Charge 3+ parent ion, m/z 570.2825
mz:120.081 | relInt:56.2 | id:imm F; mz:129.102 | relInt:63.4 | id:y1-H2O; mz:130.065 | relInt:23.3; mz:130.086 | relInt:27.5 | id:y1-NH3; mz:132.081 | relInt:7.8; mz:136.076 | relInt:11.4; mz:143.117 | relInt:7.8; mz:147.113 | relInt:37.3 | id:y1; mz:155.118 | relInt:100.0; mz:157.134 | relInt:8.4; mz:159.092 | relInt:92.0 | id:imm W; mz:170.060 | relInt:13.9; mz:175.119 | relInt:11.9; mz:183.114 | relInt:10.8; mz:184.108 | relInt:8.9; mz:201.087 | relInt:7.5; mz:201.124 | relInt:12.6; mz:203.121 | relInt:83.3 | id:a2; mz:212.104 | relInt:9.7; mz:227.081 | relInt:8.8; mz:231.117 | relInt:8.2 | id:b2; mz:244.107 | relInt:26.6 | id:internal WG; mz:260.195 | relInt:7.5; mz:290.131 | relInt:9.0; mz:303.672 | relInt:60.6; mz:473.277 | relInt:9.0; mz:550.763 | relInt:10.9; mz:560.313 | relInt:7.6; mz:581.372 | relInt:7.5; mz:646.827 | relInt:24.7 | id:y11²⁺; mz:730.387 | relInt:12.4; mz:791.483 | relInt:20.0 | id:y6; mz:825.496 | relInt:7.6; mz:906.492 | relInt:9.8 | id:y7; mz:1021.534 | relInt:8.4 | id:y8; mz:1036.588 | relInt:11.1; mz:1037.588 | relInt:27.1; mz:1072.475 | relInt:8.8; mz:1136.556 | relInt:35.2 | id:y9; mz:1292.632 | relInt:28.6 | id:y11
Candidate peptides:
1. VMWGVDDDIRDLFK 99%
Modified residues: none
Share of listed intensity explained: 55%
From protein: DUF438 domain-containing protein (IGS65_002525, A0AAX1K3M1)
Species: Streptococcus mutans
Order not fixed by the main ion series: V1-M2, G4-V5, I9-F13

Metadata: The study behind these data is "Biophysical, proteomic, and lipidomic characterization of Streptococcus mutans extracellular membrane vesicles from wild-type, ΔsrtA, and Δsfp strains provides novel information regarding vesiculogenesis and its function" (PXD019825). The specimen is from Streptococcus mutans serotype C. Conditions of this sample: material: cytoplasmic membrane; medium: Terleckyj defined medium; genotype: wild type. Cleavage enzyme: trypsin. Instrument for these spectra: Q Exactive HF.